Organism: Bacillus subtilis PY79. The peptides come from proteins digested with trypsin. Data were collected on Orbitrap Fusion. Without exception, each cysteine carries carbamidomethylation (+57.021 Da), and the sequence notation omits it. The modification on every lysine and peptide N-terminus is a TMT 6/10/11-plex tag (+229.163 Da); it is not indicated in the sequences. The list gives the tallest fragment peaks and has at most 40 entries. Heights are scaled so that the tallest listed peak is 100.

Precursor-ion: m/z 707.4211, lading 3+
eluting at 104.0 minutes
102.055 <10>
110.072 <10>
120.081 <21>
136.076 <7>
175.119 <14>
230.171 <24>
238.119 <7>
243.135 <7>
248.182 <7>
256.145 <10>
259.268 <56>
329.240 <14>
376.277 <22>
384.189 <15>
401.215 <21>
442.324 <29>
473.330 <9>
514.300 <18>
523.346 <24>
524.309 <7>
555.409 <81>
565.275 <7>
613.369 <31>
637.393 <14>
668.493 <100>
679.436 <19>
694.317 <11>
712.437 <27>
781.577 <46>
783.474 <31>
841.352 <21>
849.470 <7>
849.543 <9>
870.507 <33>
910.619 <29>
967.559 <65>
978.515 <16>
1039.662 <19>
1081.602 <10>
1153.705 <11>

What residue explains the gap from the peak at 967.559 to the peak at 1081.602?
The residue mass of asparagine (N) is 114.043, which matches the gap of 114.043.

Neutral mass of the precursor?
2119.241 Da, found by subtracting 1.00728 from the m/z and multiplying the difference by 3.

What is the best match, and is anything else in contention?
  VLLILEENPSAVVLPER [high]

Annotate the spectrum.
102.055: immonium E; 175.119: y1; 230.171: tag ion; 243.135: internal-LE; 329.240: b1; 384.189: y3-NH3; 401.215: y3; 442.324: b2; 514.300: y4; 555.409: b3; 613.369: y5; 668.493: b4; 712.437: y6; 781.577: b5; 783.474: y7; 870.507: y8; 910.619: b6; 967.559: y9; 1039.662: b7; 1081.602: y10; 1153.705: b8

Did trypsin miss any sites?
No.

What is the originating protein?
Catechol-2,3-dioxygenase (catE, P54721), residues 52 to 68.

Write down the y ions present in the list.
y1, y3, y4, y5, y6, y7, y8, y9 and y10.

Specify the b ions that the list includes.
b1, b2, b3, b4, b5, b6, b7 and b8.